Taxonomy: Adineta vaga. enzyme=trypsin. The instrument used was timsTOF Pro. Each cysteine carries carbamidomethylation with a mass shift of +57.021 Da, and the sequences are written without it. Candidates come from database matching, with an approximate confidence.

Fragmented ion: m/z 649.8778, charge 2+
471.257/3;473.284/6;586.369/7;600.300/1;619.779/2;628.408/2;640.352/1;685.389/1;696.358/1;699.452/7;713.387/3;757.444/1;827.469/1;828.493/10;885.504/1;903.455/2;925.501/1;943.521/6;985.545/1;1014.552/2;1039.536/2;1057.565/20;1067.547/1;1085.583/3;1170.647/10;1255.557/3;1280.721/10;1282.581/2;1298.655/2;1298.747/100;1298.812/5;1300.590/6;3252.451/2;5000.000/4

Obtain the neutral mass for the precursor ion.
Computed: 1297.741 Da. Method: (m/z − 1.00728) × 2.

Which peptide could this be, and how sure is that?
KLNDELLGQLR
Assignment confidence: 0.99

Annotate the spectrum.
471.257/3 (b4);473.284/6 (y4);586.369/7 (y5);600.300/1 (b5);619.779/2 (unassigned);628.408/2 (unassigned);640.352/1 (unassigned);685.389/1 (a6);696.358/1 (b6-NH3);699.452/7 (y6);713.387/3 (b6);757.444/1 (unassigned);827.469/1 (unassigned);828.493/10 (y7);885.504/1 (unassigned);903.455/2 (unassigned);925.501/1 (unassigned);943.521/6 (y8);985.545/1 (unassigned);1014.552/2 (unassigned);1039.536/2 (unassigned);1057.565/20 (y9);1067.547/1 (unassigned);1085.583/3 (unassigned);1170.647/10 (y10);1255.557/3 (unassigned);1280.721/10 (unassigned);1282.581/2 (unassigned);1298.655/2 (unassigned);1298.747/100 (parent);1298.812/5 (unassigned);1300.590/6 (unassigned);3252.451/2 (unassigned);5000.000/4 (unassigned)

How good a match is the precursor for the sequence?
The calculated m/z comes out at 649.8750, for an error of +4.3 ppm.

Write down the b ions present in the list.
b4, b5 and b6.

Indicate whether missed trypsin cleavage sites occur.
Missed cleavage count: 1; located after K1.